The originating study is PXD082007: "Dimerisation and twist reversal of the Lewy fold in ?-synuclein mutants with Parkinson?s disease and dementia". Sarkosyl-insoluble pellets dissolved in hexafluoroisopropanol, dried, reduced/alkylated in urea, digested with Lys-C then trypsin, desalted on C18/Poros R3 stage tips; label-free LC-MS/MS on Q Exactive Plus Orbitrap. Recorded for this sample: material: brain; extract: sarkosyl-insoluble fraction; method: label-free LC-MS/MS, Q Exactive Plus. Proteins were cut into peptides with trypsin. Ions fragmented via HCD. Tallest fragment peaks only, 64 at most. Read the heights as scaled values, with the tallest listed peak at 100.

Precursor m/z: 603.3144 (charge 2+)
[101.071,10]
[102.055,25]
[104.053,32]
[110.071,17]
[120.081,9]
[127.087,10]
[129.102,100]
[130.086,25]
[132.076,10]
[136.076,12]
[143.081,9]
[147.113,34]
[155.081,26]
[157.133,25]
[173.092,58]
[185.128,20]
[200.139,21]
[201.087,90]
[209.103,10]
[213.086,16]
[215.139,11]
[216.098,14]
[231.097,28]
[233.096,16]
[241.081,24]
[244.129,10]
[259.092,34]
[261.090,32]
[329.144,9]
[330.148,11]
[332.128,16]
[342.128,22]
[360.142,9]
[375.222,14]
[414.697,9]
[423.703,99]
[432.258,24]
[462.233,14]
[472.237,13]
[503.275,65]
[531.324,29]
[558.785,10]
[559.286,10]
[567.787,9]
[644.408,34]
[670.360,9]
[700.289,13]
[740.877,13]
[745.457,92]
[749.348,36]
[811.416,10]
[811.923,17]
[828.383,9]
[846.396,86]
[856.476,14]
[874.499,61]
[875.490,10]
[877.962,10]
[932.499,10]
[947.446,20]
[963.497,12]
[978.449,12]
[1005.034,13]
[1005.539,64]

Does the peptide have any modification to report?
No, nothing to report.

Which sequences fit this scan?
AEMETLVREK
Estimated confidence: 99%

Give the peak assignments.
y1-H2O at 129.102 | y6 at 745.457 | b2 at 201.087 | y8^2 at 503.275 | y8 at 1005.539 | y7 at 874.499 | a2 at 173.092 | y1 at 147.113 | y5 at 644.408 | immonium M at 104.053 | internal EM at 261.090 | y4 at 531.324 | internal ET at 231.097 | y1-NH3 at 130.086 | immonium E at 102.055 | y3 at 432.258 | b3 at 332.128 | internal ET-H2O at 213.086 | internal EM-CO at 233.096 | internal TL at 215.139 | y9-NH3^2 at 559.286 | y9-H2O^2 at 558.785

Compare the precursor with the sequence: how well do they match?
+1.7 ppm, based on a calculated m/z of 603.3134.